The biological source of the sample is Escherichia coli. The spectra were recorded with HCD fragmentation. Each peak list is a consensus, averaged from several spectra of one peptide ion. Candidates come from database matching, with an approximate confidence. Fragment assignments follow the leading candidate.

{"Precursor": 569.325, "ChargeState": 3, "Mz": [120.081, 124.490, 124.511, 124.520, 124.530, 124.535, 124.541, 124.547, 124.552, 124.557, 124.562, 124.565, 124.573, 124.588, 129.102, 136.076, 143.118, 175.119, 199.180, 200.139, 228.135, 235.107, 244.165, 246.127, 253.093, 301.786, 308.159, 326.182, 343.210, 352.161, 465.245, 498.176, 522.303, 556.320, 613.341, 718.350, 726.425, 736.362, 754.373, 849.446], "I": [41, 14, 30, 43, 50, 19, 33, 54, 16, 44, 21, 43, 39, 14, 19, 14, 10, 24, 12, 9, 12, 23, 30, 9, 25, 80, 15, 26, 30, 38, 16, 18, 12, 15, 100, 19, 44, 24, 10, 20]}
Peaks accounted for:
y1 175.12
y3 343.21
y5 556.32
y6 613.34
y7 726.43
b2 253.09
b3 352.16
b4 465.25
b7 754.37
y3-17 326.18
b7-18 736.36
b8-18 849.45
Putative IDs:
1) DHVLTTSLLLGNVPAR (99%)
Modified residues: none | Calculated monoisotopic mass: 1704.9523 Da | Protein match: 5-methyltetrahydropteroyltriglutamate--homocysteine methyltransferase (metE, P25665) | Species: Escherichia coli